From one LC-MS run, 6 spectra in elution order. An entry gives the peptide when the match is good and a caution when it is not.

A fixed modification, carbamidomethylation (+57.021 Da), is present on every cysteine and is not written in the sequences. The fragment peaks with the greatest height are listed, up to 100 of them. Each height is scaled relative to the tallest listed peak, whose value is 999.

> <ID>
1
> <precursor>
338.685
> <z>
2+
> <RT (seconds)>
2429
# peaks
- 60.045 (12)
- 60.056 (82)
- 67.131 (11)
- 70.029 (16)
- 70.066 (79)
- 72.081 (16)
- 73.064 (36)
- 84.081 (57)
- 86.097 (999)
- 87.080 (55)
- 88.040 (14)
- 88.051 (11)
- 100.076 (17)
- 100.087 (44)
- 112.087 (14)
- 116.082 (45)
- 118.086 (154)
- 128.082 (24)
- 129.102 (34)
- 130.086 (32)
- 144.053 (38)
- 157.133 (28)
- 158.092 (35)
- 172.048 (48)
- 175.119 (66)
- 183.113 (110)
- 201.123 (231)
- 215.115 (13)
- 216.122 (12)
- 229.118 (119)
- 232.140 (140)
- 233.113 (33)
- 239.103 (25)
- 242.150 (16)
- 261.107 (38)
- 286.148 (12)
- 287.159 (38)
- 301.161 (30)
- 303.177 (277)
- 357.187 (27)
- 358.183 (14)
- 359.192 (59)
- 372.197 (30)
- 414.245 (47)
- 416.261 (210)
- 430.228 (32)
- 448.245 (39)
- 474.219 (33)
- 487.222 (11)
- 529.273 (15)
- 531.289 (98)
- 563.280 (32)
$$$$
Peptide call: no peptide assigned

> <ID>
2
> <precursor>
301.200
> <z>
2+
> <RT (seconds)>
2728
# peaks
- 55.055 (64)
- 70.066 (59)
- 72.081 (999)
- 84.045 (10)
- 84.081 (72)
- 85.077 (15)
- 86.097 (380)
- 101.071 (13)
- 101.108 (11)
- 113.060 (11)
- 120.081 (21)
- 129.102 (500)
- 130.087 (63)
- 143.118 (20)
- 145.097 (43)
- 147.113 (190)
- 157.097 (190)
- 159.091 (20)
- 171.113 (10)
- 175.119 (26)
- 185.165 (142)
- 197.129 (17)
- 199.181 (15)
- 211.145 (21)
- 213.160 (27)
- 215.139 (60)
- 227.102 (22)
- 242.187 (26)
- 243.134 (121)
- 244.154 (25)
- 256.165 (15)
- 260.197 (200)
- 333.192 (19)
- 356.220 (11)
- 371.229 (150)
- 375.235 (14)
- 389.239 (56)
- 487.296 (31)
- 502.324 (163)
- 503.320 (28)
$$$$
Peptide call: none found

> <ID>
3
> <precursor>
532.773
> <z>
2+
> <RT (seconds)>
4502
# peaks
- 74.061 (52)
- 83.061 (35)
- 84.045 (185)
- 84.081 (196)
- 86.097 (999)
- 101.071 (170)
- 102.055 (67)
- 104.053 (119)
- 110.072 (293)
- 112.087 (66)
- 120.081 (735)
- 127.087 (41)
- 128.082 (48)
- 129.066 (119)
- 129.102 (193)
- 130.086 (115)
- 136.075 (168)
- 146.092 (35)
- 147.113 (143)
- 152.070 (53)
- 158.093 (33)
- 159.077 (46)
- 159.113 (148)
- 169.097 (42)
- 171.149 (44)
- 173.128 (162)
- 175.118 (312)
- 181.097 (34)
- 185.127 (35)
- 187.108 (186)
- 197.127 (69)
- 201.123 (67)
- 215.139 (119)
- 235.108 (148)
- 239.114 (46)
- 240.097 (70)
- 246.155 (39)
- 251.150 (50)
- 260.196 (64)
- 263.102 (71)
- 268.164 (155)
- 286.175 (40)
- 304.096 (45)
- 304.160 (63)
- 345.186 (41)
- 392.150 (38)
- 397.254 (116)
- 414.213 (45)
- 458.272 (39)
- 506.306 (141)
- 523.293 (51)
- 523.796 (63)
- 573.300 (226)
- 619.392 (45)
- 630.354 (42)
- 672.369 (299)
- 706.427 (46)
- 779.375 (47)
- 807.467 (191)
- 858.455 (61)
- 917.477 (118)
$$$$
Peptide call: FDELYHLK
Posterior probability: 90%
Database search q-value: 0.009; Protein match: Disks large-associated protein 4 (Dlgap4, B1AZP2)
Annotated peaks: 84.05 (imm(E-H2O)) | 84.08 (imm(K-NH3)) | 86.10 (imm(L/I)) | 102.06 (imm(E)) | 110.07 (imm(H)) | 120.08 (imm(F)) | 129.10 (y(1)-H2O) | 130.09 (y(1)-NH3) | 136.08 (imm(Y)) | 147.11 (y(1)) | 235.11 (a(2)) | 260.20 (y(2)) | 263.10 (b(2)) | 397.25 (y(3)) | 414.21 (internal LYH) | 917.48 (y(7))

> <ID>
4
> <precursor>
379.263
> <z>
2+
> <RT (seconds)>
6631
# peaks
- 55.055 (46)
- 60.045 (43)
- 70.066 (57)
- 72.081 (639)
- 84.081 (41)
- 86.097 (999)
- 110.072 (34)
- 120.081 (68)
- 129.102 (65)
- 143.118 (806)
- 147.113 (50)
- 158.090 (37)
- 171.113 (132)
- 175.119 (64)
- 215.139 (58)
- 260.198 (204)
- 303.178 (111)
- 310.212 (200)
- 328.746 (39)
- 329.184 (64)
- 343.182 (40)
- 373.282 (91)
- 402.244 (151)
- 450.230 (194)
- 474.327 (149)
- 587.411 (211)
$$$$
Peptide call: unidentified

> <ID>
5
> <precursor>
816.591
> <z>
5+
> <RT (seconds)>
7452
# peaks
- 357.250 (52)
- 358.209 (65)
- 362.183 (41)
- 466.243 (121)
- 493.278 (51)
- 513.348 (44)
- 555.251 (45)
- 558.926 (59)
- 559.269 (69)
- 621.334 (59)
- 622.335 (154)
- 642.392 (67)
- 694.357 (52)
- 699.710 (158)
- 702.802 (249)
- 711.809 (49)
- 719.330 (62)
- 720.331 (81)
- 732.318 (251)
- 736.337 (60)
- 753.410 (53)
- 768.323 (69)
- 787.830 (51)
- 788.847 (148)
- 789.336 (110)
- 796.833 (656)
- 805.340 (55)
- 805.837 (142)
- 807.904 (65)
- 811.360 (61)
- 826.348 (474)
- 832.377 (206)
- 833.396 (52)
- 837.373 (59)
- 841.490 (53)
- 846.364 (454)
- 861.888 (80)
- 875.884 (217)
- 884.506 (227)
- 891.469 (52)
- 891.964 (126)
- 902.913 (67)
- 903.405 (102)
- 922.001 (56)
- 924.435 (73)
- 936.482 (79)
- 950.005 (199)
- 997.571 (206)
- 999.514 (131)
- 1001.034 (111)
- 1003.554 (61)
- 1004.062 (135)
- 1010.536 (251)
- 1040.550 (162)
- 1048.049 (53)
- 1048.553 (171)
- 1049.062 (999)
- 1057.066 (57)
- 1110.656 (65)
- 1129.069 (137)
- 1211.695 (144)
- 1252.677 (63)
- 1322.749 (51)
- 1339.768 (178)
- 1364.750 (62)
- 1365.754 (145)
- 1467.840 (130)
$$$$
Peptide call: no peptide assigned

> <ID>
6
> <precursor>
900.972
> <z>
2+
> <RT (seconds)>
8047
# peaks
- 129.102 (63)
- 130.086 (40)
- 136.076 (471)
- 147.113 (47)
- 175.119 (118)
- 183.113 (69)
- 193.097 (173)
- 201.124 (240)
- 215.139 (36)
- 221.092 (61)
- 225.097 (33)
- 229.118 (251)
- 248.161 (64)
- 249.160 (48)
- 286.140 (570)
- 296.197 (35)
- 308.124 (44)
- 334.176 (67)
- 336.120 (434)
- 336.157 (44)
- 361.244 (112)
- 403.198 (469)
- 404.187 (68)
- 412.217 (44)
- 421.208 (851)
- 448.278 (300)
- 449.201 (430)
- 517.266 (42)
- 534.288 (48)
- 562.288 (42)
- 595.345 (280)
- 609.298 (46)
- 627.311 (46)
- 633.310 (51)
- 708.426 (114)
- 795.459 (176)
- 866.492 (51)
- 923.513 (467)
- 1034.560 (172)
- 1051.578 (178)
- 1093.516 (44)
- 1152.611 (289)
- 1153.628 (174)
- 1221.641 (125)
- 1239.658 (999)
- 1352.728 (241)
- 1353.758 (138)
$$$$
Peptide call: GLDYIDVLSGSKKDYK
Posterior probability: 60%
Other possibilities: another sequence or form [40%]
Annotated peaks: 129.10 (y(1)-H2O) | 130.09 (y(1)-NH3) | 136.08 (imm(Y)) | 147.11 (y(1)) | 286.14 (b(3)) | 421.21 (a(4)) | 449.20 (b(4)) | 562.29 (b(5)) | 1221.64 (y(11)-H2O) | 1239.66 (y(11)) | 1352.73 (y(12))

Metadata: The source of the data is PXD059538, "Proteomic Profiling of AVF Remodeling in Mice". organism=Mus musculus. Conditions of this sample: material: inferior vena cava tissue; time: postoperative day 7. The enzyme used for digestion was trypsin. The instrument was Q Exactive HF.